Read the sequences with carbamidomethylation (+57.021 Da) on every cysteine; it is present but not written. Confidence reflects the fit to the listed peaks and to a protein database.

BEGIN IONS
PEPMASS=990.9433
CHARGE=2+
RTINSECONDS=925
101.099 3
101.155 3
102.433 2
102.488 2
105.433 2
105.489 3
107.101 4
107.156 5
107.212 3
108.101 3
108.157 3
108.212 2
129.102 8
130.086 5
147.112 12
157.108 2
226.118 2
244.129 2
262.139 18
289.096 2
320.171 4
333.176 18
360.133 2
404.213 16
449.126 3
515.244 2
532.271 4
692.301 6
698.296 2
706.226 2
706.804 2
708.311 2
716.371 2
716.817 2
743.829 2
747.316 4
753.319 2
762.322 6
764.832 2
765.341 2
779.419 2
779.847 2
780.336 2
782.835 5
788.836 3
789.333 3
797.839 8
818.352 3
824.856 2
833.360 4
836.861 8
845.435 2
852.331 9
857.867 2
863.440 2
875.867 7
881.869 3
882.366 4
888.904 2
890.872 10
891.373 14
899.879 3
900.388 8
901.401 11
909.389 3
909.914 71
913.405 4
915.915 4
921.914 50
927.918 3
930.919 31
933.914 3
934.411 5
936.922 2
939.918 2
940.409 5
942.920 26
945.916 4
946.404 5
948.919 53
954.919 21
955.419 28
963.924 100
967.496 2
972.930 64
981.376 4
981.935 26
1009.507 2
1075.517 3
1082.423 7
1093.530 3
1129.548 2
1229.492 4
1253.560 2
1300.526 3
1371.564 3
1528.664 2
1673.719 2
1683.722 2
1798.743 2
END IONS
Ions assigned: 147.112 = y1, 262.139 = y2, 333.176 = y3, 404.213 = y4, 532.271 = y5, 692.301 = y6, 852.331 = y7, 981.376 = y8, 1082.423 = y9, 1229.492 = y10, 1300.526 = y11, 1371.564 = y12, 320.171 = b2, 1129.548 = b8, 789.333 = b11^2, 824.856 = b12^2, 129.102 = y1-H2O, 130.086 = y1-NH3, 244.129 = y2-H2O, 515.244 = y5-NH3, 780.336 = b11-H2O^2, 981.935 = precursor-H2O^2
Potential peptides:
1) RYK(hex)AAFTECCQAADK - 90%
Modified residues: a hexose on K3
Chemical formula: C82H129N23O30S2
Backbone bonds with an ion: 13 of 14
Order not fixed by the main ion series: R1-Y2

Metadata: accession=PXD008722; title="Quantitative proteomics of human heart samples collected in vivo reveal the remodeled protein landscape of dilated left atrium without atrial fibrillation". The sample under study is from Homo sapiens. Sample details: material: right atrium biopsy; clinical group: mitral valve regurgitation; fraction: 2. The digesting enzyme was trypsin. Instrument: Q Exactive (fragmentation by HCD).